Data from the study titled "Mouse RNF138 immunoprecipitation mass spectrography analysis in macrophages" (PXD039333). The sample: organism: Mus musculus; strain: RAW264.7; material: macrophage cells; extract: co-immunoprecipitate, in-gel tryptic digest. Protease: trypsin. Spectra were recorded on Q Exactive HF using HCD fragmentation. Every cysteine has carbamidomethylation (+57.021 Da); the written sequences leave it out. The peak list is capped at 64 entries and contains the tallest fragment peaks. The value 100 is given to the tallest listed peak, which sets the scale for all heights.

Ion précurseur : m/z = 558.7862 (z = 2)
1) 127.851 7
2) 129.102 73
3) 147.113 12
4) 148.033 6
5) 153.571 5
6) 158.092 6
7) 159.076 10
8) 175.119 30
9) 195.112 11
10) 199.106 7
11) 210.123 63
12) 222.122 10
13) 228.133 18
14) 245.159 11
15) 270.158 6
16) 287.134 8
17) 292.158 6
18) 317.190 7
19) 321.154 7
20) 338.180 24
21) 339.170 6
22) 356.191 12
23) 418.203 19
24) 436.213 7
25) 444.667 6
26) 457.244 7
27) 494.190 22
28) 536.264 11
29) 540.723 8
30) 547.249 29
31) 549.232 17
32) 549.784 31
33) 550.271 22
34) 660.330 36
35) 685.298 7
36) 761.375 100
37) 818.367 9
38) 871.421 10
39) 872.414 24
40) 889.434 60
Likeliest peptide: [+27.9949]-AKQTLENER
Confidence: probable
Also possible: none
Modifications: formylation on the N-terminus; Molecular formula: C45H77N15O18; Precursor mass error: +0.7 ppm; Matched intensity: 67%; Precursor neutral mass: 1115.558 Da
Peak assignments: 761.375 y6 | 210.123 b2-H2O | 889.434 y7 | 660.330 y5 | 549.784 p-H2O²⁺ | 175.119 y1 | 547.249 y4 | 338.180 b3-H2O | 872.414 y7-NH3 | 550.271 p-NH3²⁺ | 418.203 y3 | 228.133 b2 | 356.191 b3 | 871.421 y7-H2O | 287.134 y2-NH3 | 457.244 b4 | 436.213 y7-H2O²⁺ | 339.170 b3-NH3 | 158.092 y1-NH3